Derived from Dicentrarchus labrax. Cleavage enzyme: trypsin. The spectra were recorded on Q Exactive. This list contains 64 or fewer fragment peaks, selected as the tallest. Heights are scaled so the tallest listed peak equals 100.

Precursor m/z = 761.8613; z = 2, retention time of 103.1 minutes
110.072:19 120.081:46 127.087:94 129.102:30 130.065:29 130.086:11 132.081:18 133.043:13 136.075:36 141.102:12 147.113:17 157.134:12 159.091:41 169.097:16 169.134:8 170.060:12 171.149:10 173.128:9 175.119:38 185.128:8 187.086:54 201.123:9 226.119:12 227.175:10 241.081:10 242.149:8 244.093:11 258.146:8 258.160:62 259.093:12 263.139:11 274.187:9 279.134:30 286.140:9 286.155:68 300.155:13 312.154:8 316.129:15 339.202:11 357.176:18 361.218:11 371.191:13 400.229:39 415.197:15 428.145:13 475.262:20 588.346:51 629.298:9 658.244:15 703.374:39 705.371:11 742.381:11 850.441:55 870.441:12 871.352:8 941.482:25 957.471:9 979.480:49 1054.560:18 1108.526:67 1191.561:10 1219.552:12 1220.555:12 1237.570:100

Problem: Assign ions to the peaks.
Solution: {"175.12": "y1", "274.19": "y2", "361.22": "y3", "475.26": "y4", "588.35": "y5", "703.37": "y6", "850.44": "y7", "979.48": "y8", "1108.53": "y9", "1237.57": "y10", "286.16": "b2", "415.20": "b3", "1219.55": "y10-H2O", "258.16": "a2", "241.08": "int EE-H2O", "259.09": "int EE", "316.13": "int WE", "120.08": "immonium F", "159.09": "immonium W", "1220.56": "y10-H2O M+1"}

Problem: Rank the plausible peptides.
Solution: {"VWEEEFDLNSVR": "almost certain"}

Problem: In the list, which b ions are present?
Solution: b2 and b3.